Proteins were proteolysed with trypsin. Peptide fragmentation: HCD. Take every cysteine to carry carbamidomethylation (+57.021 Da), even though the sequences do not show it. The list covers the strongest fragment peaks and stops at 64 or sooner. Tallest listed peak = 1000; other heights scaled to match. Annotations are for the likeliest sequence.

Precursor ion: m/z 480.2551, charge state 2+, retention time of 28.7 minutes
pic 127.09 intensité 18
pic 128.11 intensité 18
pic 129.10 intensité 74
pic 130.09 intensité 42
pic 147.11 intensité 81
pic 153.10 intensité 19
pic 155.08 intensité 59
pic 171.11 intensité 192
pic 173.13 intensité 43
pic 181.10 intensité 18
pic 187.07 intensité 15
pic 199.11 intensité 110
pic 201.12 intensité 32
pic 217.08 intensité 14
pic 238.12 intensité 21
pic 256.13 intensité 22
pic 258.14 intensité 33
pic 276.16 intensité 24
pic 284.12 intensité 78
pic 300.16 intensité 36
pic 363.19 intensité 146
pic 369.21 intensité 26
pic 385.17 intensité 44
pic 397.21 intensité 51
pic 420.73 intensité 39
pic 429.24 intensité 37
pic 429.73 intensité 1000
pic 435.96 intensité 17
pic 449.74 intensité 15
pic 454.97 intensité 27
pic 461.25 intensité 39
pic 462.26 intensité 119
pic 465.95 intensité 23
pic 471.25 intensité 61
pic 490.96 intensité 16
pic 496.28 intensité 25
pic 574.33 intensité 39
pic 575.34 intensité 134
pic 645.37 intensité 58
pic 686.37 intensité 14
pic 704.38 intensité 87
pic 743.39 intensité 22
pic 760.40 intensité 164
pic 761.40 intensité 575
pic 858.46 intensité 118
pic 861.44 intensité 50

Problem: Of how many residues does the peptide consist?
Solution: 9 residues long.

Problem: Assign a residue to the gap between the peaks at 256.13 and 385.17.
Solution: A gap of 129.04 fits glutamine (Q) with deamidation, residue mass 129.04.

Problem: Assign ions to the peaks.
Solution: 127.09: internal-PG-28; 129.10: y1-18; 130.09: y1-17; 147.11: y1; 155.08: internal-PG; 171.11: a2; 181.10: b2-18; 187.07: internal-GQ[Deamidated]; 199.11: b2; 217.08: internal-SE; 238.12: b3-18; 256.13: b3; 258.14: y2-18; 276.16: y2; 284.12: internal-PGQ[Deamidated]; 300.16: internal-GQ[Deamidated]I; 363.19: y3; 385.17: b4; 397.21: internal-PGQ[Deamidated]I; 420.73: y8-18^2; 429.73: y8^2; 462.26: y4; 471.25: precursor-18^2; 496.28: internal-PGQ[Deamidated]IV; 575.34: y5; 686.37: y6-18; 704.38: y6; 743.39: y7-18; 761.40: y7; 858.46: y8

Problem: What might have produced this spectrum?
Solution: TPGQ[Deamidated]IVSEK
Probability: 99%